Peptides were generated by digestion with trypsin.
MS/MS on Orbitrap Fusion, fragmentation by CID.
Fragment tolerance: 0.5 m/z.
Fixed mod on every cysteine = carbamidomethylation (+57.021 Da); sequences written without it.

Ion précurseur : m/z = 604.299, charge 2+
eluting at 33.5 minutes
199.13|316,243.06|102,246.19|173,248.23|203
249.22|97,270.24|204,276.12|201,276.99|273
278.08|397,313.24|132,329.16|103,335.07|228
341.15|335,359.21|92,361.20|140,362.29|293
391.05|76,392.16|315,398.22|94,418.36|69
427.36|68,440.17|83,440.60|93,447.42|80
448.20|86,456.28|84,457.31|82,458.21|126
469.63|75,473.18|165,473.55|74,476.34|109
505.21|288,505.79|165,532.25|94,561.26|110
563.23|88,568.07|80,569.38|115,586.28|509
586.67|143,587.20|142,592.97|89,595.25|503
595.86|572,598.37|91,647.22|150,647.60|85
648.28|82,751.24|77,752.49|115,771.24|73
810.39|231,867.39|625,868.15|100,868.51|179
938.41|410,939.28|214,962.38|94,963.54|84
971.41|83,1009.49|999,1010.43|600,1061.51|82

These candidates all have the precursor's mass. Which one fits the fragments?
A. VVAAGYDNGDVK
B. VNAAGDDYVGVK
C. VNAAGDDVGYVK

Answer A: VVAAGYDNGDVK. The b and y ion matches total 18 for A, 5 for B and 5 for C.

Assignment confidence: 99%
Identified fragments:
1009.49 y(10)
867.39 y(8)
1010.43 y(10) isotope
595.25 p-H2O 2+
938.41 y(9)
341.15 b(4)
199.13 b(2)
505.21 y(10) 2+
810.39 y(7)
939.28 y(9) isotope
270.24 b(3)
246.19 y(2)
647.22 y(6)
361.20 y(3)
313.24 a(4)
561.26 b(6)
398.22 b(5)
532.25 y(5)
962.38 b(10)
1061.51 b(11)
469.63 y(9) 2+
418.36 y(4)